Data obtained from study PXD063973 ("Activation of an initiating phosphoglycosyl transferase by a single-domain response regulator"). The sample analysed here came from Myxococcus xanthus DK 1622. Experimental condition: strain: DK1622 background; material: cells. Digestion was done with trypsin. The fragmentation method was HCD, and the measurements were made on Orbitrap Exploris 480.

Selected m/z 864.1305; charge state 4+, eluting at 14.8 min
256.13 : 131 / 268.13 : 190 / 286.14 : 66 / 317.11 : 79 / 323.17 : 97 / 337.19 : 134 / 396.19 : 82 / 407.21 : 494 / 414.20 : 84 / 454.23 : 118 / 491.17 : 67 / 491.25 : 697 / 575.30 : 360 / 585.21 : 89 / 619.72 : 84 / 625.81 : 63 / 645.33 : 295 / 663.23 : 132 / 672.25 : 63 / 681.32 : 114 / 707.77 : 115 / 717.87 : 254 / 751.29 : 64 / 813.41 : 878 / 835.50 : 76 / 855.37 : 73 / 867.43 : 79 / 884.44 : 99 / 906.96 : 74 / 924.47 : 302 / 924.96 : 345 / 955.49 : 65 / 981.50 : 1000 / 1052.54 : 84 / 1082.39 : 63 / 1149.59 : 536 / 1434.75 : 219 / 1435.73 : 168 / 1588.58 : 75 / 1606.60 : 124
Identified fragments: 645.33 -> y7, 323.17 -> y7++, 813.41 -> y9, 407.21 -> y9++, 884.44 -> y10, 981.50 -> y11, 491.25 -> y11++, 1052.54 -> y12, 1149.59 -> y13, 575.30 -> y13++, 625.81 -> y14++, 1434.75 -> y16, 717.87 -> y16++, 924.47 -> y21++, 317.11 -> b4, 491.17 -> b6, 1606.60 -> b19, 867.43 -> y10-NH3, 1082.39 -> b13-H2O, 1588.58 -> b19-H2O, 256.13 -> internal SPA, 268.13 -> internal PST-H2O, 286.14 -> internal PST, 337.19 -> internal PAPA, 414.20 -> internal PASSA, 454.23 -> internal PSTPA
Call: DGGSSSSSSSSSSSSSASSPASSAPSTPAPAPAPAASGDK
Estimated confidence: probable
Modifications: none
Elemental formula: C135H217N41O65
Calculated monoisotopic mass: 3452.4935 Da
Error: -0.2 ppm
Explained intensity: 81%
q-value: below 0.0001
Protein: Regulatory protein, FmdB family (MXAN_3699, Q1D637)
Residues: 65-104
Neutral mass: 3452.493 Da